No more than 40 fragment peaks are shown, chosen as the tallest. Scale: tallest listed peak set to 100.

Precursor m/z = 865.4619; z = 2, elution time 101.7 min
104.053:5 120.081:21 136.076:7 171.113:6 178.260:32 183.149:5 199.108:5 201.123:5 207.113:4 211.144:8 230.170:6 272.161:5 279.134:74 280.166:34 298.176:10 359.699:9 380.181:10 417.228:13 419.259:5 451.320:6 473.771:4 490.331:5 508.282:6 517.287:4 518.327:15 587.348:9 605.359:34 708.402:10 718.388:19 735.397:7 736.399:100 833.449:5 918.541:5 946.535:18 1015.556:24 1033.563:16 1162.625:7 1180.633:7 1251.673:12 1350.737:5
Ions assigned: y2 +PY 279.134, y3 +T 380.181, b2 +[TMTpro]-GG 419.259, b3 +V 518.327, b4 +S 605.359, b5 +M 736.399, b6 +P 833.449, b7 +L 946.535, b8 +S 1033.563, b9 +F 1180.633, b10 +A 1251.673, b11 +V 1350.737, b4-H2O 587.348, b5-H2O 718.388, b8-H2O 1015.556, b9-H2O 1162.625, a3 490.331, a5 708.402, a7 918.541, AV internal 171.113, PL-CO internal 183.149, TP internal 199.108, LS internal 201.123, PL internal 211.144, AVT internal 272.161, PLS-H2O internal 280.166, PLS internal 298.176, immonium M 104.053, immonium F 120.081, immonium Y 136.076
First choice: [TMTpro]-GGVSMPLSFAVTPY, secure
PTMs: a TMTpro tag on the N-terminus; Matched intensity: 84%; Bonds covered: 11 of 13; From protein: Myomesin-1 (Myom1, Q62234); Residues: 364-377; Protein's organism: Mus musculus; Precursor neutral mass: 1728.909 Da; Cleavage: one end was not made by the enzyme; Residues whose order the peaks leave open: G1-G2, P13-Y14

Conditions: The sample is from Mus musculus. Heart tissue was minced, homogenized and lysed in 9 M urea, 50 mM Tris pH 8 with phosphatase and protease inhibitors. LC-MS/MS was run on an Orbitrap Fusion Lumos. Sample details: material: heart. For digestion, trypsin was used. MS instrument: Orbitrap Fusion Lumos | fragmentation: HCD.